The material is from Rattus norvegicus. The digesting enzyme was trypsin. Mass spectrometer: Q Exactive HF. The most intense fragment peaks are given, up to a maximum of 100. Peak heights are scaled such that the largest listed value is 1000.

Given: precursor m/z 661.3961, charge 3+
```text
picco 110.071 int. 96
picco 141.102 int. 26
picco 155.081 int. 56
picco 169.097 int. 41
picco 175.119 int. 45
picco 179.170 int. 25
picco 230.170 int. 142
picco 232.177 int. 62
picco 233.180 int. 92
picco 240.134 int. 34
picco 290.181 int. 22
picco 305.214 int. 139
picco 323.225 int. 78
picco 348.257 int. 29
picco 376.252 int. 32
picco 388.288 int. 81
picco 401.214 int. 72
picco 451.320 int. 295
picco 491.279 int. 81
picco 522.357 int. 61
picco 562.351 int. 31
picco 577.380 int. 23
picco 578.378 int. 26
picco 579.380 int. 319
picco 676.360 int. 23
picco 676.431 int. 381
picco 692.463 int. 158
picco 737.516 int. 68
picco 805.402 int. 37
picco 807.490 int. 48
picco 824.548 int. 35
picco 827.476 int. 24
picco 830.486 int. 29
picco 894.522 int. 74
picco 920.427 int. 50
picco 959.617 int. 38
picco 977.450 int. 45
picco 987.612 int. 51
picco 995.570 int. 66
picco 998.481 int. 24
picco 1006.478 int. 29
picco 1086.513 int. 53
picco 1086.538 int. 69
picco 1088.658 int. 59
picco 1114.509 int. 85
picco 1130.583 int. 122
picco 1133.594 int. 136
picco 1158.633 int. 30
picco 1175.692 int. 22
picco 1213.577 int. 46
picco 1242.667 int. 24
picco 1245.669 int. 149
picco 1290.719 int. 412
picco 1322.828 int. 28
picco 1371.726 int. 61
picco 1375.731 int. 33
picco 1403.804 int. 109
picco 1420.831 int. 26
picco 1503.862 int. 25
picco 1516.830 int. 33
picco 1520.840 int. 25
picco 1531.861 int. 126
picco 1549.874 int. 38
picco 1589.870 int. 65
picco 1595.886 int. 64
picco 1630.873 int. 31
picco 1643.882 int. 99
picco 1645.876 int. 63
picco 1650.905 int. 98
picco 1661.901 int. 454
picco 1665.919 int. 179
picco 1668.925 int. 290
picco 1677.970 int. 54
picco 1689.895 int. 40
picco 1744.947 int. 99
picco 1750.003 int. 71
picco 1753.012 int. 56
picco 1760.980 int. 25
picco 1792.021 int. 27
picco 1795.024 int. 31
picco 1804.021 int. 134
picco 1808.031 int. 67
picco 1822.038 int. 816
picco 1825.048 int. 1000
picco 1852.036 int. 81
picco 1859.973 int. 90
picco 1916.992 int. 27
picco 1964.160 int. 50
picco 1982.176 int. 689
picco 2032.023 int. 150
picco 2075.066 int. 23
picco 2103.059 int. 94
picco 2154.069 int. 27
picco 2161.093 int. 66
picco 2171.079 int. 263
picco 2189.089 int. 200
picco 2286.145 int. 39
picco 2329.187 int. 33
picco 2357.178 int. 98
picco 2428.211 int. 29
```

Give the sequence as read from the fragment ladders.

The precursor's neutral mass is 1981.166 Da, given m/z 661.3961 and charge 3+.

y series from the C-terminal end, starting value H2O + H+ (19.018):
y1 451.320: +432.302 = K(+304.21)
y2 579.380: +128.060 = Q
y3 692.463: +113.083 = L/I
y4 807.490: +115.027 = D
y5 894.522: +87.032 = S
y6 995.570: +101.048 = T
y7 1158.633: +163.063 = Y
y8 1245.669: +87.036 = S
What remains between the final y ion and the whole peptide (MH+)? 736.50 = K(+304.21) with the terminal +304.21

The b ladder begins at 1.007 (a proton) and is read from the N-terminus:
b1 737.516: +736.509 = K(+304.21) with the terminal +304.21
b2 824.548: +87.032 = S
b3 987.612: +163.064 = Y
b4 1088.658: +101.046 = T
b5 1175.692: +87.034 = S
b6 1290.719: +115.027 = D
b7 1403.804: +113.085 = L/I
b8 1531.861: +128.057 = Q
Taking water and the last b ion from MH+ leaves 432.30 = K(+304.21)

The sequence assigned to this spectrum is (tmtpro)-K(tmtpro)SYTSDLQK(tmtpro), and its computed mass is 1981.167 Da. The ladders do not distinguish L from I.

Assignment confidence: very strong, 99%
Peak annotations: 305.214 whole tag | 451.320 y(1) | 562.351 y(2)-NH3 | 579.380 y(2) | 692.463 y(3) | 737.516 b(1) | 807.490 y(4) | 824.548 b(2) | 894.522 y(5) | 959.617 a(3) | 987.612 b(3) | 995.570 y(6) | 1088.658 b(4) | 1158.633 y(7) | 1175.692 b(5) | 1245.669 y(8) | 1290.719 b(6) | 1403.804 b(7) | 1503.862 a(8) | 1531.861 b(8) | 1982.176 parent